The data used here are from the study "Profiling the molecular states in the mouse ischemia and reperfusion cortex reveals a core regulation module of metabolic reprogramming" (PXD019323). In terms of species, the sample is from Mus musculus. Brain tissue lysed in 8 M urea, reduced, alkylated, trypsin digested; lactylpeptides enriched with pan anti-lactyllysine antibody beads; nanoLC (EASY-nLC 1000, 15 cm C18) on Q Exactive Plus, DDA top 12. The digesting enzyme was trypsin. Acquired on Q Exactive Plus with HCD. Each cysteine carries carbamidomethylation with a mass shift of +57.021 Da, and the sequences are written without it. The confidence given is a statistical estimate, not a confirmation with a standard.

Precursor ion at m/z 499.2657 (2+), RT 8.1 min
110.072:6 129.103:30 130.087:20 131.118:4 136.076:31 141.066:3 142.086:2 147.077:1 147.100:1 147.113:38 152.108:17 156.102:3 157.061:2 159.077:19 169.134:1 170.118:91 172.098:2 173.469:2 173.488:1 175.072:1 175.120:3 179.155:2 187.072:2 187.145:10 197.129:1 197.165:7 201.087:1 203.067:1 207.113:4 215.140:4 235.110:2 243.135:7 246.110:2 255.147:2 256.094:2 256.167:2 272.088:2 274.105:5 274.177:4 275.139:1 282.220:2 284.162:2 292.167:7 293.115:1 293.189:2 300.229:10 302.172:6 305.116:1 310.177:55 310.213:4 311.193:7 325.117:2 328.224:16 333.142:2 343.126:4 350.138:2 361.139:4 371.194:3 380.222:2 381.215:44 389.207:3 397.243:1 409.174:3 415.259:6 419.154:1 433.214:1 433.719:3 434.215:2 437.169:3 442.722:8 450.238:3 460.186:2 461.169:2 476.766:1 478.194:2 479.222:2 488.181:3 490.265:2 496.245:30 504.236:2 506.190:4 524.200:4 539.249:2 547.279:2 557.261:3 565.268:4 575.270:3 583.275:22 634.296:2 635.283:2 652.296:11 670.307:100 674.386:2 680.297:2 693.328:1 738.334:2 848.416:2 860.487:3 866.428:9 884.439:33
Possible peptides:
1. LK[+86.0368]SSDAYK 90%
Chemical formula: C44H72N10O16; Precursor error: +4.1 ppm; Intensity explained: 69%; Bond coverage: 7 of 7; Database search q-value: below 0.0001; Source protein: Synaptosomal-associated protein 25 (Snap25, P60879); Position in protein: 95-102
Matched peaks: 147.113 = y1; 310.177 = y2; 381.215 = y3; 496.245 = y4; 583.275 = y5; 670.307 = y6; 884.439 = y7; 442.722 = y7++; 328.224 = b2; 415.259 = b3; 129.103 = y1-H2O; 130.087 = y1-NH3; 292.167 = y2-H2O; 565.268 = y5-H2O; 652.296 = y6-H2O; 866.428 = y7-H2O; 433.719 = y7-H2O++; 310.213 = b2-H2O; 397.243 = b3-H2O; 243.135 = b4-NH3++; 300.229 = a2; 490.265 = parent-H2O++; 147.077 = int(SS-CO); 157.061 = int(SS-H2O); 159.077 = int(DA-CO); 175.072 = int(SS); 187.072 = int(DA); 203.067 = int(SD); 207.113 = int(AY-CO); 235.110 = int(AY); 256.094 = int(SDA-H2O); 274.105 = int(SDA); 274.177 = int(K[+86.0368]S-CO); 284.162 = int(K[+86.0368]S-H2O); 302.172 = int(K[+86.0368]S); 350.138 = int(DAY); 361.139 = int(SSDA); 371.194 = int(K[+86.0368]SS-H2O); 389.207 = int(K[+86.0368]SS); 437.169 = int(SDAY); 504.236 = int(K[+86.0368]SSD); 136.076 = imm Y